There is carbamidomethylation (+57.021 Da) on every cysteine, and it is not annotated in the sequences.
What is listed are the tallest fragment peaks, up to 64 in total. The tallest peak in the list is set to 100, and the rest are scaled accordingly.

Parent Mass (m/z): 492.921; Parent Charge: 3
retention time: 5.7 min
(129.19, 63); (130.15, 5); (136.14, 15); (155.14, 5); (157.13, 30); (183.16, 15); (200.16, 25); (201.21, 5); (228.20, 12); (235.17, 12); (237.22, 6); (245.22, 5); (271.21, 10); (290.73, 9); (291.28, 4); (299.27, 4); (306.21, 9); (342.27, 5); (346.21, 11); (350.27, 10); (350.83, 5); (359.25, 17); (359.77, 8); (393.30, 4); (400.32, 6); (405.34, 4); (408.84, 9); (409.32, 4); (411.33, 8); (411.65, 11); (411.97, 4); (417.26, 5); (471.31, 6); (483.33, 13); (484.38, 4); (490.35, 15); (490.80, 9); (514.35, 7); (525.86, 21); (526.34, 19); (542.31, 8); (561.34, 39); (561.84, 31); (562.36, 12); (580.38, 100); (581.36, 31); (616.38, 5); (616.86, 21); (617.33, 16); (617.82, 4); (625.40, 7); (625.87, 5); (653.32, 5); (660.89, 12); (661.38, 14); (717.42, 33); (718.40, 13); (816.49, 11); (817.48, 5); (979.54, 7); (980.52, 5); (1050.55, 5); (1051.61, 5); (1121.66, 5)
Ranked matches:
1) GVAQAAYVHPHGGGR: firm, 99%
Mods: none
Calculated mass: 1475.7382 Da
Explained intensity: 65%
Backbone bonds with an ion: 10 of 14
Source protein: Large ribosomal subunit protein uL2 (rpl2, A9A141)
Location: 193-207
Measured neutral mass: 1475.741 Da
Peak labels: y4 (346.21); y5 (483.33); y6 (580.38); y6++ (290.73); y7 (717.42); y7++ (359.25); y8 (816.49); y8++ (408.84); y9 (979.54); y9++ (490.35); y10 (1050.55); y10++ (525.86); y11 (1121.66); y11++ (561.34); y12++ (625.40); y13++ (660.89); b2 (157.13); b3 (228.20); b7 (661.38); y3-H2O (271.21); a2 (129.19); a3 (200.16); immonium Y (136.14); y5 M+1 (484.38); y6 M+1 (581.36); y7 M+1 (718.40); y8 M+1 (817.48); y9 M+1 (980.52)

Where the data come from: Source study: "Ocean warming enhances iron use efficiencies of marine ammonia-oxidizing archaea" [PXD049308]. Species of origin: Nitrosopumilus maritimus SCM1. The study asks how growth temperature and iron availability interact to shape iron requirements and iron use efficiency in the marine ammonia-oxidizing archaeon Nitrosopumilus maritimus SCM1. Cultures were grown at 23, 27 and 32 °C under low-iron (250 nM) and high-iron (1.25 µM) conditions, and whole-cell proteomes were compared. Sample conditions: strain: SCM1; material: whole cells; medium: trace metal clean medium with 1 mM ammonia. Digestion was done with trypsin. Acquisition was done on Orbitrap Fusion. The fragment scans are low resolution (about ±0.5 m/z).